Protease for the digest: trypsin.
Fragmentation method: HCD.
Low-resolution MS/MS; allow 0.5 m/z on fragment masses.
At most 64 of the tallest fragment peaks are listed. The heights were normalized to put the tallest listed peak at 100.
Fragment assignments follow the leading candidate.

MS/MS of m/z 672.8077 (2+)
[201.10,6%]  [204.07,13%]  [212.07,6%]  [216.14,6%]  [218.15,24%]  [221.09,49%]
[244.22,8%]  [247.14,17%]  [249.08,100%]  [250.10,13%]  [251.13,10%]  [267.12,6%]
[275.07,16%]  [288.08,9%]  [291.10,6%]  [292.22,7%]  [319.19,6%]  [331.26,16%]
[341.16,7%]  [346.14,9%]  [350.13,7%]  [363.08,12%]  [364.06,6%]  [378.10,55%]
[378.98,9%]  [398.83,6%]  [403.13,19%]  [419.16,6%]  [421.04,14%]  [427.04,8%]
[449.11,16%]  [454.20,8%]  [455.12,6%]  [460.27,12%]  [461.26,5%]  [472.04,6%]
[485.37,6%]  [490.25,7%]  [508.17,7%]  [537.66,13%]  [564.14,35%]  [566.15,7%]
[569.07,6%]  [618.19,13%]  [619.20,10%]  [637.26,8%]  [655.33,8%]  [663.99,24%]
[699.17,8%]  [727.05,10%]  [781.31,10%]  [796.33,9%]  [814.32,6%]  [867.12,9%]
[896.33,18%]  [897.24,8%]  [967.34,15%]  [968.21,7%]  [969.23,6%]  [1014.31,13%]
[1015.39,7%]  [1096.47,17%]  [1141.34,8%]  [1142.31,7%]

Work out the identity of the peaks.
  218.15 y2 +AK
  331.26 y3 +L
  460.27 y4 +E
  618.19 y6 +SA
  781.31 y7 +Y
  896.33 y8 +D
  967.34 y9 +A
  1096.47 y10 +E
  249.08 b2 +[Gln->pyro-Glu]-QH
  378.10 b3 +E
  449.11 b4 +A
  564.14 b5 +D
  814.32 b7 +YS
  1014.31 b9 +AE
  201.10 y2-NH3
  796.33 b7-H2O
  221.09 a2
  350.13 a3
  421.04 a4
  699.17 a6
  663.99 precursor-H2O++
  378.98 b3 M+1
  897.24 y8 M+1
  968.21 y9 M+1
  1015.39 b9 M+1

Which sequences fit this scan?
{"[Gln->pyro-Glu]-QHEADYSAELAK": "99%"}